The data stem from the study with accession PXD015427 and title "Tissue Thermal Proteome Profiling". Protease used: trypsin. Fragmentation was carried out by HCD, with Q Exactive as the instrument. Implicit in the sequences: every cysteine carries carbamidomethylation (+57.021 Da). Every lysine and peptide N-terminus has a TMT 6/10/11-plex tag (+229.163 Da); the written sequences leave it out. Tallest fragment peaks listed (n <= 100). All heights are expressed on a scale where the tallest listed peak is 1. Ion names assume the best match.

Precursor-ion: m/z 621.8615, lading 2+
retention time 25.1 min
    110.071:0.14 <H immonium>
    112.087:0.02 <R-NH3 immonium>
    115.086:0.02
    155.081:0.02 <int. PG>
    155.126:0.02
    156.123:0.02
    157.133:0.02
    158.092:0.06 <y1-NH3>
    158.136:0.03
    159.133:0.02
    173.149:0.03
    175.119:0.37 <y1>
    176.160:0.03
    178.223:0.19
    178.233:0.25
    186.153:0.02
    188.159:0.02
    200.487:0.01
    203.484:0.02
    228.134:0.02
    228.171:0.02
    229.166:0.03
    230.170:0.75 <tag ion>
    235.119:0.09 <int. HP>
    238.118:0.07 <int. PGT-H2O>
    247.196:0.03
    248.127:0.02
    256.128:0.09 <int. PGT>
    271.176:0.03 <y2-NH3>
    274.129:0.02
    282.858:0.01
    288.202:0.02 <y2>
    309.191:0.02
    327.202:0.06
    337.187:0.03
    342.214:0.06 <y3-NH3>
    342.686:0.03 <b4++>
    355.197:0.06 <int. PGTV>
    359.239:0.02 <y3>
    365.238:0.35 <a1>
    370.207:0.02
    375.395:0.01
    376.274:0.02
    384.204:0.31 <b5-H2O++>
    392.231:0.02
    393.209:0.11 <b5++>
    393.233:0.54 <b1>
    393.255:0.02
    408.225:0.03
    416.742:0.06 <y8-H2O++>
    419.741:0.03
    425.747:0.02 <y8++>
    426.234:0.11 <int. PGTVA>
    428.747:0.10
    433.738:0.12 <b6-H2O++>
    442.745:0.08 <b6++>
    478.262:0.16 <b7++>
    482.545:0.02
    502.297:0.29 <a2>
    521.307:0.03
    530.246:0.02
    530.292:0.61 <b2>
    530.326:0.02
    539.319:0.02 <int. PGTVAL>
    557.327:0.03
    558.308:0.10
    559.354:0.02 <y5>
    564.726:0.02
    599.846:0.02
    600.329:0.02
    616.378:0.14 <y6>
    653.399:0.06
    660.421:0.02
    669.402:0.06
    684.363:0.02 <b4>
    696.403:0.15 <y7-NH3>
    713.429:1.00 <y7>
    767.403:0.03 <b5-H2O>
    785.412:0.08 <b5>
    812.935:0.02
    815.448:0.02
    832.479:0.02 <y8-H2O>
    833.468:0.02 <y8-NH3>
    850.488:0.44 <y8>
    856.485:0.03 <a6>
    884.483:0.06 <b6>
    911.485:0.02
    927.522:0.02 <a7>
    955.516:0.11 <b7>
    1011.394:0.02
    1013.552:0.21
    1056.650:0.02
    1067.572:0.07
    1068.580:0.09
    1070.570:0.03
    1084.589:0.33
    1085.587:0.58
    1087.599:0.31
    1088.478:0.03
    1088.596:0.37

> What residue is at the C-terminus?
R (arginine).

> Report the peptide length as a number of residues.
9 residues.

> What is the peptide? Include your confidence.
YHPGTVALR
How sure: 99%
Not ruled out: none

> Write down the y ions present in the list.
y1, y2, y3, y5, y6, y7 and y8.

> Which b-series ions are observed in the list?
b1, b2, b4, b5, b6 and b7.

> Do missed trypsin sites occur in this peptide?
No missed sites.